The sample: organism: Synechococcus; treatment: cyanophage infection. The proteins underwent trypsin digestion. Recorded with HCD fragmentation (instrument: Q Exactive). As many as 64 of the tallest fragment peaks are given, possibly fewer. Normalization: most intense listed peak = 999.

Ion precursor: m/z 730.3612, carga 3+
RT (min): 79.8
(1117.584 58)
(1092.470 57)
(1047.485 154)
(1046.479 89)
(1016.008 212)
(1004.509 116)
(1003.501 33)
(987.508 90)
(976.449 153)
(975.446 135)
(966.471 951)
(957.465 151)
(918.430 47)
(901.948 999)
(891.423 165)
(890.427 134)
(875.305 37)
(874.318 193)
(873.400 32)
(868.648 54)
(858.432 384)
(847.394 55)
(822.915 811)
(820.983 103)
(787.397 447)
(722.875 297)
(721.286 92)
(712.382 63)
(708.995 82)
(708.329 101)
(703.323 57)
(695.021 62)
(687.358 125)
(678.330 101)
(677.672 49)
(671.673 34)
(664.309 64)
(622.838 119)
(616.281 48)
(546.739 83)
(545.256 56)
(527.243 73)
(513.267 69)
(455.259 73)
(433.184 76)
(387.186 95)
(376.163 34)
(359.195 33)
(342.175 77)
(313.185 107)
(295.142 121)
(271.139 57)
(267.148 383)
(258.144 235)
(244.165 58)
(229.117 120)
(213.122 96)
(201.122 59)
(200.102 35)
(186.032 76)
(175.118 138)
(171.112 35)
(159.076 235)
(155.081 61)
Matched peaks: 175.12 -> y1, 987.51 -> y9, 622.84 -> y11²⁺, 687.36 -> y12²⁺, 722.88 -> y13²⁺, 787.40 -> y14²⁺, 822.92 -> y15²⁺, 858.43 -> y16²⁺, 901.95 -> y17²⁺, 966.47 -> y18²⁺, 1016.01 -> y19²⁺, 677.67 -> y19³⁺, 159.08 -> b2, 258.14 -> b3, 387.19 -> b4, 545.26 -> b6, 342.18 -> y3-NH3, 957.47 -> y18-H2O²⁺, 527.24 -> b6-H2O, 171.11 -> internal-AV, 201.12 -> internal-VE-CO, 229.12 -> internal-VE
Call: SAVESAAEAETRPSTSAK(+57.02)PSR
Certainty: favoured